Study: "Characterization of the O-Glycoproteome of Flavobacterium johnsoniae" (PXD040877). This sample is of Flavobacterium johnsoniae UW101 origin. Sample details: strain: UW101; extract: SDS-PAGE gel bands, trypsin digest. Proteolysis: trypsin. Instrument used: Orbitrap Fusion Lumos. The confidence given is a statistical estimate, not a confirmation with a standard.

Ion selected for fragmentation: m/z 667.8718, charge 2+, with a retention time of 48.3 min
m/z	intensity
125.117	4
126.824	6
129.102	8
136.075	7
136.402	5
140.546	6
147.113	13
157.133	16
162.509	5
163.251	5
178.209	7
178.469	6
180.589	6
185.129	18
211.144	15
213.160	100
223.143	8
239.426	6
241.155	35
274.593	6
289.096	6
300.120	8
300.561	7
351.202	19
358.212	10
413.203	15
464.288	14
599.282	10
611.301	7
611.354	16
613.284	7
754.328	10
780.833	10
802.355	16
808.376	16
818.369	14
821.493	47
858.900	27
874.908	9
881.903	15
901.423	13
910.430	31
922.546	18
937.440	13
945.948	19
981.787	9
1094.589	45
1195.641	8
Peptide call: (+26.02)-ITGDTPLFIGFK
How sure: good, 85%
Close rivals: something else - speculative, 15%
Calculated monoisotopic mass: 1333.7282 Da | Precursor mass error: +0.6 ppm | Bond coverage: 9 of 11 | Measured neutral mass: 1333.729 Da
Annotation: y1 147.113; y3 351.202; y4 464.288; y5 611.354; y7 821.493; y8 922.546; y10 1094.589; y11 1195.641; b2 241.155; b4 413.203; b6 611.301; y1-H2O 129.102; b2-H2O 223.143; a2 213.160; int(PL) 211.144; int(PLF) 358.212